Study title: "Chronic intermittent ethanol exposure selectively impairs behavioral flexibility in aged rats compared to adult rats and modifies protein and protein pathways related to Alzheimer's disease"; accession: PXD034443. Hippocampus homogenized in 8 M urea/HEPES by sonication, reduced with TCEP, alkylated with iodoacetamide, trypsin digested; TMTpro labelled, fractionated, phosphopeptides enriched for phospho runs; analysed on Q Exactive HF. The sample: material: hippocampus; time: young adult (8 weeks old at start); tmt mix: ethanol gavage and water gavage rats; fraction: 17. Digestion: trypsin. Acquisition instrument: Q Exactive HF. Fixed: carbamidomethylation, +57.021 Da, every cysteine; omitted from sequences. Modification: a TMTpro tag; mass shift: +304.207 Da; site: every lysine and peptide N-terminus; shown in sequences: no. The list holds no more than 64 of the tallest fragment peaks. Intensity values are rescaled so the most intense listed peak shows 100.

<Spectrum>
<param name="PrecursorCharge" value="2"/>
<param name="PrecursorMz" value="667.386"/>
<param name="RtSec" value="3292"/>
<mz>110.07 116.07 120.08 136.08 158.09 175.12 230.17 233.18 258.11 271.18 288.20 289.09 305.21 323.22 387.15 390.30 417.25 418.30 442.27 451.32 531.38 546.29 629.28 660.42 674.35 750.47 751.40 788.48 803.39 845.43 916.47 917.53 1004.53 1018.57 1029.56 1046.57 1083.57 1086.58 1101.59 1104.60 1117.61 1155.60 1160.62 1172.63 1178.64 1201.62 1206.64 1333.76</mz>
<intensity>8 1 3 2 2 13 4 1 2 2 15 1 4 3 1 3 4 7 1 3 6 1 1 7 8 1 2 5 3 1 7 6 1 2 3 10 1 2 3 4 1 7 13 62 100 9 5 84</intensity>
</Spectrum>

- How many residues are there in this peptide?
  A total of 8 residues.

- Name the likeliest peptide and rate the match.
  LLEQEEIR (99%)

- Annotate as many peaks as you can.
  - 158.09: y1-NH3+
- 175.12: y1+
- 271.18: y2-NH3+
- 288.20: y2+
- 305.21: whole tag
- 387.15: int(EQE)
- 390.30: a1+
- 417.25: y3+
- 418.30: b1+
- 531.38: b2+
- 546.29: y4+
- 660.42: b3+
- 674.35: y5+
- 788.48: b4+
- 803.39: y6+
- 916.47: y7+
- 917.53: b5+
- 1018.57: a6+
- 1046.57: b6+
- 1333.76: parent+

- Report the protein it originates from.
  RCG34143 (Krt222, A6HIX3), residues 142 to 149.